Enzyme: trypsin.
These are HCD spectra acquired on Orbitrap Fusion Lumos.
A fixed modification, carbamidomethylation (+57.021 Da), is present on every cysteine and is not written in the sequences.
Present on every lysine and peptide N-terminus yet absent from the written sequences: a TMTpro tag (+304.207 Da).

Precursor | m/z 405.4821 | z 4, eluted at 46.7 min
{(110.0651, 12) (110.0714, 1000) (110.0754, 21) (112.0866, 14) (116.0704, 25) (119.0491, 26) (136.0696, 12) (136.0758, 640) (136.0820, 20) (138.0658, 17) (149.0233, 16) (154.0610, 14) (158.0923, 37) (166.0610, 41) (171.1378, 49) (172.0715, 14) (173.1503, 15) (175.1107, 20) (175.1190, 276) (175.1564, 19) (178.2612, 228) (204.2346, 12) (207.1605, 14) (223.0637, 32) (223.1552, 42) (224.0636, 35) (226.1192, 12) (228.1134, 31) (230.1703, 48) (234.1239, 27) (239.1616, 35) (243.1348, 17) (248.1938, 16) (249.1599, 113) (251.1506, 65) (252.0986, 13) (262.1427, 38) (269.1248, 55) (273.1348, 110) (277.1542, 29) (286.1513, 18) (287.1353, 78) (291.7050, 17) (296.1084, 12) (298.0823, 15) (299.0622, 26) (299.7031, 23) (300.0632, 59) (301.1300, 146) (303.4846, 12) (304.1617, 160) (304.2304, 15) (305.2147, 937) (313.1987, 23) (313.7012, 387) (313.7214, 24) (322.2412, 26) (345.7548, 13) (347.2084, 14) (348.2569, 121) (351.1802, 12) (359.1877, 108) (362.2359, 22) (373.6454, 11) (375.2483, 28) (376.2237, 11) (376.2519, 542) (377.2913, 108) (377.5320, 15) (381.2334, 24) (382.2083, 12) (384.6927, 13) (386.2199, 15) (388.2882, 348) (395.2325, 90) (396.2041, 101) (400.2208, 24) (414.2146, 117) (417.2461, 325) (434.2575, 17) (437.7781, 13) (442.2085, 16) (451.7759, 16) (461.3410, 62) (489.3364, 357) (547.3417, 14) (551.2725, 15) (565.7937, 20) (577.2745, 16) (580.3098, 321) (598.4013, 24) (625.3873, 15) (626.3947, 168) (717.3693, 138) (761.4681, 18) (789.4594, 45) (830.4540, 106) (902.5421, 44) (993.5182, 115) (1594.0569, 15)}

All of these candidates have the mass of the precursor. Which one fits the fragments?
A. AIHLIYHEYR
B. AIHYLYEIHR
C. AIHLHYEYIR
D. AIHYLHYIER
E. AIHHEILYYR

D, that is, AIHYLHYIER. Matching b and y ions: 8 for A, 15 for B, 10 for C, 19 for D and 8 for E.

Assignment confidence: 99%
Peak labels:
110.0714,Imm-H
112.0866,Imm-R-NH3
136.0758,Imm-Y
158.0923,y1-NH3
175.1190,y1
223.1552,IH-CO internal
243.1348,IE internal
249.1599,YL-CO internal
251.1506,IH internal
273.1348,HY-CO internal
277.1542,YL internal
286.1513,y2-H2O
287.1353,y2-NH3
301.1300,HY internal
304.1617,y2
305.2147,cleaved tag
313.7012,b3++
347.2084,b6+++
348.2569,a1
359.1877,y5++
376.2519,b1
377.5320,y8+++
395.2325,b4++
400.2208,y3-NH3
414.2146,IHY internal
417.2461,y3
451.7759,b5++
461.3410,a2
489.3364,b2
551.2725,HYLH internal
565.7937,y8++
577.2745,YLHY internal
580.3098,y4
598.4013,a3
626.3947,b3
717.3693,y5
761.4681,a4
789.4594,b4
830.4540,y6
902.5421,b5
993.5182,y7